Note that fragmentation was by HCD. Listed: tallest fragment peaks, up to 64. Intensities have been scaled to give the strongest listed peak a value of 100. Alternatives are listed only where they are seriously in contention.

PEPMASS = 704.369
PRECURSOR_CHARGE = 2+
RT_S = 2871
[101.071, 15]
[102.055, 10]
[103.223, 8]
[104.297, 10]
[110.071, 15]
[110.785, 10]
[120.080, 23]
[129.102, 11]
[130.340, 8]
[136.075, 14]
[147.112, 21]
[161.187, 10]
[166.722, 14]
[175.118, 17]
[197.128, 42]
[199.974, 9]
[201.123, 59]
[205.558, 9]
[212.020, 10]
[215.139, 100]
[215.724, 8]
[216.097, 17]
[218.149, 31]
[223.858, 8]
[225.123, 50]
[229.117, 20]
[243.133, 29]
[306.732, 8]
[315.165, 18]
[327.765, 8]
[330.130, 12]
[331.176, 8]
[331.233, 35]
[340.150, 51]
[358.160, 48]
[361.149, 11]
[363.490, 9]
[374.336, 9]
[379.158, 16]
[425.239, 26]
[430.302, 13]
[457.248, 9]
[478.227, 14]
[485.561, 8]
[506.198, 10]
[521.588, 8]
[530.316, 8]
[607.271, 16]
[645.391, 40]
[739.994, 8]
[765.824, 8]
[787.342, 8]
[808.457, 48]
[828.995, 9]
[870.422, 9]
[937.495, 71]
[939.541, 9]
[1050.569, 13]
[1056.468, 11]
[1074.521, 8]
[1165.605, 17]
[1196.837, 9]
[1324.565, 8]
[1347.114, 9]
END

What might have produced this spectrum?
ELDIEYSQVLAK - 99%

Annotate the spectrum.
mz,ion
101.071,imm(Q)
102.055,a1
129.102,y1-H2O
136.075,imm(Y)
147.112,y1
201.123,y2-NH3
215.139,a2
216.097,int(SQ)
218.149,y2
225.123,b2-H2O
229.117,int(LD)
243.133,b2
315.165,int(SQV)
331.233,y3
340.150,b3-H2O
358.160,b3
361.149,int(YSQ-H2O)
379.158,int(YSQ)
430.302,y4
478.227,int(YSQV)
645.391,y6
808.457,y7
937.495,y8
1165.605,y10

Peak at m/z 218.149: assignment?
m/z 218.149 represents y2, namely the last 2 residues (AK), charge 1+.

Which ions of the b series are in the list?
b2 and b3.

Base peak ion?
Peak at m/z 215.139, assigned a2: the first 2 residues (EL), charge 1+, minus CO.